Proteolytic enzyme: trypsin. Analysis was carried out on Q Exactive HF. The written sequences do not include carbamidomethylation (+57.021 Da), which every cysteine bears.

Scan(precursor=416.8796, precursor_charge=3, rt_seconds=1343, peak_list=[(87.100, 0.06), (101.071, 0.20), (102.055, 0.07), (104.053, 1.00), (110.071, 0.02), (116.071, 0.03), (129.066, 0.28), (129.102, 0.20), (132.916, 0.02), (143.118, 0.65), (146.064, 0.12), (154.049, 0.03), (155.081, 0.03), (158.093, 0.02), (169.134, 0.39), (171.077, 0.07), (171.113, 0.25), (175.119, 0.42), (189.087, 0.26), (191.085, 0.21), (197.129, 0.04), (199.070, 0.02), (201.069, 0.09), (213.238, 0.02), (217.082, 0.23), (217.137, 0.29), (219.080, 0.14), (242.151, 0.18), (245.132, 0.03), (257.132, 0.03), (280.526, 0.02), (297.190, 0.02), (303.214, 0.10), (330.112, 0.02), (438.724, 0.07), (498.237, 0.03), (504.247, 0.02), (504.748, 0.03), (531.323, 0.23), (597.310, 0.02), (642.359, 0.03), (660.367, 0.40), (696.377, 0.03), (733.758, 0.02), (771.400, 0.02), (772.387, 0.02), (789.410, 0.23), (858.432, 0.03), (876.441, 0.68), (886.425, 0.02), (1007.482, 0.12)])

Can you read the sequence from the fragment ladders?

Precursor neutral mass is 1247.617 Da (m/z 416.8796, charge state 3+).

y series, read from the C-terminus, beginning at water plus a proton (19.018):
y1 175.119: +156.101 = R
y2 303.214: +128.095 = K
y4 531.323: +228.109 = a mass that would fit D + L/I, or E + V, or M + P
y5 660.367: +129.044 = E
y6 789.410: +129.043 = E
y7 876.441: +87.031 = S
y8 1007.482: +131.041 = M
From the last y ion up to MH+: 241.14 = a mass that would fit L/I + Q

b ions: N-terminus first, starting mass one proton (1.007):
b? 129.066: +128.059 = a mass that would fit Q, or A + G
b? 242.151: +113.085 = L/I

These steps get as far as [gap 128.059]LMSEE[gap 228.109]KR, leaving the gaps open. L is written for L/I.

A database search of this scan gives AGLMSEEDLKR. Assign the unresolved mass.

The gap of 128.059 is AG, calculated 128.059.
The gap of 228.109 is DL, calculated 228.111.
The peptide's calculated mass is 1247.618 Da.

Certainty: secure
Peak labels:
175.119 → y1+
303.214 → y2+
531.323 → y4+
660.367 → y5+
789.410 → y6+
876.441 → y7+
438.724 → y7++
1007.482 → y8+
504.247 → y8++
129.066 → b2+
242.151 → b3+
158.093 → y1-NH3+
642.359 → y5-H2O+
771.400 → y6-H2O+
772.387 → y6-NH3+
858.432 → y7-H2O+
101.071 → a2+
143.118 → GL-CO internal
171.113 → GL internal
189.087 → SE-CO internal
191.085 → MS-CO internal
199.070 → SE-H2O internal
201.069 → MS-H2O internal
217.082 → SE internal
217.137 → LM-CO internal
219.080 → MS internal
245.132 → LM internal
102.055 → immonium E
104.053 → immonium M